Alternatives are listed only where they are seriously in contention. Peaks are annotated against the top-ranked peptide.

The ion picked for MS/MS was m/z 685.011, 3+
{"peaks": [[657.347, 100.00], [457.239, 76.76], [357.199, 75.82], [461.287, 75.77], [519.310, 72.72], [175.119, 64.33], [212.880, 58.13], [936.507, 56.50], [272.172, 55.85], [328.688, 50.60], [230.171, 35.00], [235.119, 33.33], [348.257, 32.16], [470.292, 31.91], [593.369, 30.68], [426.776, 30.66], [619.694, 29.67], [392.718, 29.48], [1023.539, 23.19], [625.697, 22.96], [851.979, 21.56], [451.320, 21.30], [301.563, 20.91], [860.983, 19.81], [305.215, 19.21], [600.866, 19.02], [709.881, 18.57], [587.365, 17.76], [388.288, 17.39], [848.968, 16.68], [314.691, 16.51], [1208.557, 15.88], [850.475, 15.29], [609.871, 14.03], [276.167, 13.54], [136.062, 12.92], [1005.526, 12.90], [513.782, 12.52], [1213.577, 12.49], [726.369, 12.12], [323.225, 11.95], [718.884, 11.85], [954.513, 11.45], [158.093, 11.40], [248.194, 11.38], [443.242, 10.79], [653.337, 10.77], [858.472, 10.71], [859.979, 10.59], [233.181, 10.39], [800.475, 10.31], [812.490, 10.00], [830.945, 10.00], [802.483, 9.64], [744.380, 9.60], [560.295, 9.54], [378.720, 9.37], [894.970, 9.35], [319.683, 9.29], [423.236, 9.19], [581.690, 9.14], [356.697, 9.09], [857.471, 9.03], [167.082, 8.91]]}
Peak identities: 175.119 y1 +R; 276.167 y2 +T; 423.236 y3 +F; 560.295 y4 +H; 657.347 y5 +P; 426.776 b2^2 +(tmtpro)-K(tmtpro)D; 158.093 y1-17; 726.369 y6-98; 936.507 y8-98; 461.287 b3-98^2; 305.215 intact tag
Matches:
- (tmtpro)-K(tmtpro)DS(ph)PIS(ph)PHFTR, 99%
Calculated mass: 2052.0092 Da
Explained intensity: 26%
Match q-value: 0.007
Protein match: Lipopolysaccharide-responsive and beige-like anchor protein (Lrba, Q9ESE1)
Residues: 977-987
Protein's organism: Mus musculus
Neutral mass: 2052.011 Da
Residues the ladder does not order: K1-D2, S3-S6

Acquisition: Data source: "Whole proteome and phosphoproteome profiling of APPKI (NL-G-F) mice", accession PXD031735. Sampled organism(s): Mus musculus. Sample conditions: material: brain. Enzymatic digestion was performed using trypsin. Instrument and fragmentation method: Q Exactive HF, HCD.